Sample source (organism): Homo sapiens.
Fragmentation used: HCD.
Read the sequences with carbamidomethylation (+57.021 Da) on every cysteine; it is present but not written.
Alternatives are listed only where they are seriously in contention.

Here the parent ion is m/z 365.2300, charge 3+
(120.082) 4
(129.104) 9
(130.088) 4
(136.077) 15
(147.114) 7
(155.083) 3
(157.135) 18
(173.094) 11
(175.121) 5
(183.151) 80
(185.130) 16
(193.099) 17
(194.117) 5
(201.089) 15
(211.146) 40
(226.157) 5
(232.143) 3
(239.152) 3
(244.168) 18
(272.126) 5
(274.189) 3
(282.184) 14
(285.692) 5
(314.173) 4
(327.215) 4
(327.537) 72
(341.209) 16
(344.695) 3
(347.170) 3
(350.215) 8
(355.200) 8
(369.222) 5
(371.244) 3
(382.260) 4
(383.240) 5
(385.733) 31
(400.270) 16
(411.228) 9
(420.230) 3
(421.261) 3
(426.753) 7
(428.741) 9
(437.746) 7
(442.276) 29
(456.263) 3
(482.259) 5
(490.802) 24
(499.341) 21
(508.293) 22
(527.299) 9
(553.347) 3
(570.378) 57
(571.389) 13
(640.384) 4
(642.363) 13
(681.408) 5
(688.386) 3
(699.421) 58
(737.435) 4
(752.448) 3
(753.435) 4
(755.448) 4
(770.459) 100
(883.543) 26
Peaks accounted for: 147.114 -> y1; 244.168 -> y2; 400.270 -> y3; 499.341 -> y4; 570.378 -> y5; 285.692 -> y5++; 699.421 -> y6; 350.215 -> y6++; 770.459 -> y7; 385.733 -> y7++; 883.543 -> y8; 442.276 -> y8++; 490.802 -> y9++; 327.537 -> y9+++; 211.146 -> b2; 129.104 -> y1-H2O; 130.088 -> y1-NH3; 226.157 -> y2-H2O; 382.260 -> y3-H2O; 383.240 -> y3-NH3; 553.347 -> y5-NH3; 681.408 -> y6-H2O; 341.209 -> y6-H2O++; 752.448 -> y7-H2O; 753.435 -> y7-NH3; 183.151 -> a2; 157.135 -> int LA-CO; 173.094 -> int AE-CO; 185.130 -> int LA; 201.089 -> int AE; 272.126 -> int AEA; 282.184 -> int PLA; 314.173 -> int LAE; 327.215 -> int AVR; 411.228 -> int PLAE; 456.263 -> int EAVR
Ranked matches:
1) LPLAEAVRPK | 99%
Mods: none; Elemental formula: C50H88N14O13; Calculated mass: 1092.6655 Da; Share of listed intensity explained: 80%; Protein match: Synapse-associated protein 1 (SYAP1, Q96A49); Protein positions: 238-247; Measured neutral mass: 1092.668 Da